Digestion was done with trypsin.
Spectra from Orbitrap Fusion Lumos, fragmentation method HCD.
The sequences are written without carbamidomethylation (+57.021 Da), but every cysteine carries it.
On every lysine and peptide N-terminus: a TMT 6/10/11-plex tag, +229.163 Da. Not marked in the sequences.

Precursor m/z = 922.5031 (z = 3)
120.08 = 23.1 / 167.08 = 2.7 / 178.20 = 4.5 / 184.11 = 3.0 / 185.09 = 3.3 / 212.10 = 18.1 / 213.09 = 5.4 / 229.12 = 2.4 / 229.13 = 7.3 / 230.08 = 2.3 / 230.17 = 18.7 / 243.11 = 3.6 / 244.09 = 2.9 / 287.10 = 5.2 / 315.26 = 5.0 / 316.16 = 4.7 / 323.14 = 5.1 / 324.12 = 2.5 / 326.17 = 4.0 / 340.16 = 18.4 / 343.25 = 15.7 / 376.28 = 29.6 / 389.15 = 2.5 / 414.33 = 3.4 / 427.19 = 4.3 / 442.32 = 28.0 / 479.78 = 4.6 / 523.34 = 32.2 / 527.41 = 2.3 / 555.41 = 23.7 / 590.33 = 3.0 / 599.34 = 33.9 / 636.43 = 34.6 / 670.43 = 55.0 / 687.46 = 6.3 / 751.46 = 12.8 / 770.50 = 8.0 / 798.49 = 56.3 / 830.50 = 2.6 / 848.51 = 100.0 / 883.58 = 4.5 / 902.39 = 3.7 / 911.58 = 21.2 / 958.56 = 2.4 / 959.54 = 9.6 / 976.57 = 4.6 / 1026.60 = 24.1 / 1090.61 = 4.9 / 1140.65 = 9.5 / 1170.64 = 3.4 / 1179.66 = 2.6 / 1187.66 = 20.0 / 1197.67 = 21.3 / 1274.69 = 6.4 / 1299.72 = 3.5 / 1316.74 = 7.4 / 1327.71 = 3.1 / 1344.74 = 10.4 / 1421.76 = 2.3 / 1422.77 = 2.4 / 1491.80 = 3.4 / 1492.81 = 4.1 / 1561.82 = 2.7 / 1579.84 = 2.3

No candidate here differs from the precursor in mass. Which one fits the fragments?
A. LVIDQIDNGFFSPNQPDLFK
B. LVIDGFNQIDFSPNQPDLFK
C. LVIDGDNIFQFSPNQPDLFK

A, that is, LVIDQIDNGFFSPNQPDLFK.

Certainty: confident
Peak annotations: y5 848.51 | b5 798.49 | b4 670.43 | y3 636.43 | y2 523.34 | y1 376.28 | b2 442.32 | b7 1026.60 | b3 555.41 | imm(F) 120.08 | b9 1197.67 | b6 911.58 | y8 1187.66 | cleaved tag 230.17 | internal PNQ 340.16 | internal PN 212.10 | b1 343.25 | y4 751.46 | b10 1344.74 | y6-NH3 959.54 | b8 1140.65 | a5 770.50 | a10 1316.74 | y9 1274.69 | internal PD 213.09 | internal DNG 287.10 | a1 315.26 | y7 1090.61 | y6-H2O²⁺ 479.78 | y6 976.57 | a6 883.58 | internal SPNQ 427.19 | b11 M+1 1492.81 | internal PDL 326.17 | internal NQ 243.11 | y8-NH3 1170.64 | a2 414.33 | b11 1491.80 | internal SP 185.09 | b10-NH3 1327.71 | internal PN-CO 184.11 | internal DQ 244.09 | b12-NH3 1561.82 | internal SP-H2O 167.08 | y5-H2O 830.50 | b9-H2O 1179.66 | y10 M+1 1422.77 | y6-H2O 958.56 | internal ID 229.12 | internal DN 230.08 | a3 527.41 | y10 1421.76